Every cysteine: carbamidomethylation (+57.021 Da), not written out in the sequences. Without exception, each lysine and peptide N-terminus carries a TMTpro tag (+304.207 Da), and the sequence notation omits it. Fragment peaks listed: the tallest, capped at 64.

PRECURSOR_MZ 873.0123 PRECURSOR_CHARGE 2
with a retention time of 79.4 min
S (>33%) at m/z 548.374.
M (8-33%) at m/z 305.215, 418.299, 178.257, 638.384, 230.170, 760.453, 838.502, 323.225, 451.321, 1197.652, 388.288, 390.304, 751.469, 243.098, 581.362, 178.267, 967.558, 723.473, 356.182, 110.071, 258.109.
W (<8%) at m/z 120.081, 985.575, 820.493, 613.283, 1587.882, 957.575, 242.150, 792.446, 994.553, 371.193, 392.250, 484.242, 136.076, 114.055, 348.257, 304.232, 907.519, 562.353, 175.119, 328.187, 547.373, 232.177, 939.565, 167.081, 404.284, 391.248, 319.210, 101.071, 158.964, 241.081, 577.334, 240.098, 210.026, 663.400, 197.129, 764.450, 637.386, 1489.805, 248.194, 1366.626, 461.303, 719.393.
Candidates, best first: {"IYGISFPDPK": 0.99}
Molecular formula: C71[13C]14H131N13[15N]4O21
Mass error: +2.5 ppm
Intensity explained: 61%
Backbone bonds with an ion: 9 of 9
From protein: Threonine--tRNA ligase 1, cytoplasmic (Tars1, Q9D0R2)
Location: 296-305
Organism: Mus musculus
Stretches of unproven order: none
Assigned peaks: [(120.081, "imm(F)"), (136.076, "imm(Y)"), (305.215, "whole tag"), (390.304, "a1"), (418.299, "b1"), (451.321, "y1"), (548.374, "y2"), (581.362, "b2"), (638.384, "b3"), (663.400, "y3"), (723.473, "a4"), (751.469, "b4"), (760.453, "y4"), (820.493, "b5-H2O"), (838.502, "b5"), (907.519, "y5"), (957.575, "a6"), (967.558, "b6-H2O"), (985.575, "b6"), (994.553, "y6"), (1197.652, "b8")]

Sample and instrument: Sample source (organism): Mus musculus. Conditions of this sample: material: heart. Proteolysis was carried out with trypsin. Note that the data were acquired on Orbitrap Fusion Lumos with HCD fragmentation.